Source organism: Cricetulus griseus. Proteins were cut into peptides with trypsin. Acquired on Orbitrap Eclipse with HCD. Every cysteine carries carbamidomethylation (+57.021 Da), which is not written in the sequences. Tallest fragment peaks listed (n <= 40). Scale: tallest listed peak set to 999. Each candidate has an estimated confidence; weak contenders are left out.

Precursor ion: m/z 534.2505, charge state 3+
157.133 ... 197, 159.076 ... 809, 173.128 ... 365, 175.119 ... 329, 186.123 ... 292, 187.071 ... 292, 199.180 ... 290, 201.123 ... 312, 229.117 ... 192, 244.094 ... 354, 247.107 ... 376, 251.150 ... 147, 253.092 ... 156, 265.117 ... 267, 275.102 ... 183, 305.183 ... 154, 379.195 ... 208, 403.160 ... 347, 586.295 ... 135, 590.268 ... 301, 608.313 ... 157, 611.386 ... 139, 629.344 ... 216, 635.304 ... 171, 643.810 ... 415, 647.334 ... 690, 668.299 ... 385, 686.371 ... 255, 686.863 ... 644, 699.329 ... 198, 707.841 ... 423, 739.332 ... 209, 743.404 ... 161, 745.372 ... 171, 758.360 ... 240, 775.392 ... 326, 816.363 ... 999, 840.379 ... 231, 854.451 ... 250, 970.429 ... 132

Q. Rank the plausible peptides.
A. DAGADLNKPEPTCGR, confident

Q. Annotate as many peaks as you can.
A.
  175.119 y1 +R
  590.268 y5
  816.363 y7 +PE
  586.295 y10++ +LNK
  643.810 y11++ +D
  707.841 y13++ +GA
  187.071 b2 +DA
  244.094 b3 +G
  635.304 y11-NH3++
  699.329 y13-NH3++
  159.076 a2

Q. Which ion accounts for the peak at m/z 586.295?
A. m/z 586.295 is identified as y10++, representing the last 10 residues (LNKPEPTCGR), charge 2+.